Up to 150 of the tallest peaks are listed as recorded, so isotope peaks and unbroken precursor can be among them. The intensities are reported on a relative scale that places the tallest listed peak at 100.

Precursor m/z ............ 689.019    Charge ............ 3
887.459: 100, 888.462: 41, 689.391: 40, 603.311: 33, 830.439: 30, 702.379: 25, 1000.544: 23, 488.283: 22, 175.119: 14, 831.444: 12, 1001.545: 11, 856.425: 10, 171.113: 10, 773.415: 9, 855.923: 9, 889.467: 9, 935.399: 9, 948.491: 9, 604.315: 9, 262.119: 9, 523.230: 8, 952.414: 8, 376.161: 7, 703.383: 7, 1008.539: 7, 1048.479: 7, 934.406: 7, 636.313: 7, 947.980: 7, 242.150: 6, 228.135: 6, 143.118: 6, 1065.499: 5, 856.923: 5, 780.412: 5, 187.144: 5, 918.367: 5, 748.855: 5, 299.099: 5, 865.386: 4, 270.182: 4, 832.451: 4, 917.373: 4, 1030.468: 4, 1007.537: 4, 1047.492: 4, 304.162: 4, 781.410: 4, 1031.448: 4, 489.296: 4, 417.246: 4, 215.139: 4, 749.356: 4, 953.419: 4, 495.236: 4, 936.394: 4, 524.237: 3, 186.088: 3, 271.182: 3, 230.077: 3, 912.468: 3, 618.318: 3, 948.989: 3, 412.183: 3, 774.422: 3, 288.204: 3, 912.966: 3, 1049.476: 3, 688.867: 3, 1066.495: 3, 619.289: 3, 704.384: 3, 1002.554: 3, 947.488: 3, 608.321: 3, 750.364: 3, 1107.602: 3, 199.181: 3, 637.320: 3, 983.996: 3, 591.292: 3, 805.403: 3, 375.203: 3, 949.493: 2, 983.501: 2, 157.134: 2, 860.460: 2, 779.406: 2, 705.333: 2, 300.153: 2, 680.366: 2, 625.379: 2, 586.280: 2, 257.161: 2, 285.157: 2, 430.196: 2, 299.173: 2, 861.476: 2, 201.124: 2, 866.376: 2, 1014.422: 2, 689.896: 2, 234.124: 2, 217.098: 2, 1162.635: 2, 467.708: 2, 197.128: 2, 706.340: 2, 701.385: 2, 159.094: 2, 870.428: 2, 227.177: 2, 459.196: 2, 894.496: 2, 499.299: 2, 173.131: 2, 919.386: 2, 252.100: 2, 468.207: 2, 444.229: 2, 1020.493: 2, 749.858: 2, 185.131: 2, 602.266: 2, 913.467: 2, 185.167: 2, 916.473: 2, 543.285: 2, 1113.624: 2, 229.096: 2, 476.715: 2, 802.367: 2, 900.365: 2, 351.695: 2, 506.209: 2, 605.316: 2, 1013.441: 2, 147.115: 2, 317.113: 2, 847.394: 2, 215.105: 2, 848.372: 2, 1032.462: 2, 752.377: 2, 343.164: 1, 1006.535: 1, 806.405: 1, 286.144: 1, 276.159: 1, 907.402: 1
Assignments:
* 175.119 = y1
* 304.162 = y2
* 417.246 = y3
* 488.283 = y4
* 603.311 = y5
* 702.379 = y6
* 351.695 = y6^2
* 773.415 = y7
* 830.439 = y8
* 887.459 = y9
* 444.229 = y9^2
* 1000.544 = y10
* 1113.624 = y11
* 262.119 = b2
* 376.161 = b3
* 523.230 = b4
* 636.313 = b5
* 865.386 = b7
* 952.414 = b8
* 1065.499 = b9
* 586.280 = y5-NH3
* 870.428 = y9-NH3
* 506.209 = b4-NH3
* 619.289 = b5-NH3
* 934.406 = b8-H2O
* 935.399 = b8-NH3
* 1047.492 = b9-H2O
* 1048.479 = b9-NH3
* 234.124 = a2
* 495.236 = a4
* 608.321 = a5
* 143.118 = internal LG-CO
* 157.134 = internal AL-CO
* 171.113 = internal LG
* 173.131 = internal SL-CO
* 185.131 = internal AL
* 186.088 = internal GGA
* 199.181 = internal LL-CO
* 201.124 = internal SL
* 215.105 = internal VD
* 227.177 = internal LL
* 228.135 = internal IN
* 229.096 = internal NN
* 230.077 = internal ND
* 285.157 = internal GGAV
* 286.144 = internal AVD
* 299.099 = internal NDS-H2O
* 299.173 = internal LGGA
* 300.153 = internal DAL
* 317.113 = internal NDS
* 343.164 = internal IND
* 375.203 = internal NFI
* 430.196 = internal INDS
* 524.237 = b4+i
* 604.315 = y5+i
* 605.316 = y5+2i
* 637.320 = b5+i
* 703.383 = y6+i
* 704.384 = y6+2i
* 774.422 = y7+i
* 831.444 = y8+i
* 832.451 = y8+2i
* 866.376 = b7+i
* 888.462 = y9+i
* 889.467 = y9+2i
* 936.394 = b8-NH3+i
* 953.419 = b8+i
* 1001.545 = y10+i
* 1002.554 = y10+2i
* 1049.476 = b9-NH3+i
* 1066.495 = b9+i
Proposed sequence: FNNFINDSLLGGAVDALER (99%)
Chemical formula: C91H141N25O30; Theoretical neutral mass: 2064.0276 Da; Intensity explained: 67%; Protein match: 6,7-dimethyl-8-ribityllumazine synthase (ribH, Q7N0I9); Residues: 22-40; Species: Photorhabdus laumondii; Precursor neutral mass: 2064.035 Da

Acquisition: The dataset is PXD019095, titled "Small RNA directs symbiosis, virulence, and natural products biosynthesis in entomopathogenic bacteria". Sample from Photorhabdus laumondii. Proteins were subjected to digestion with trypsin. Measurements were performed with Q Exactive as the instrument.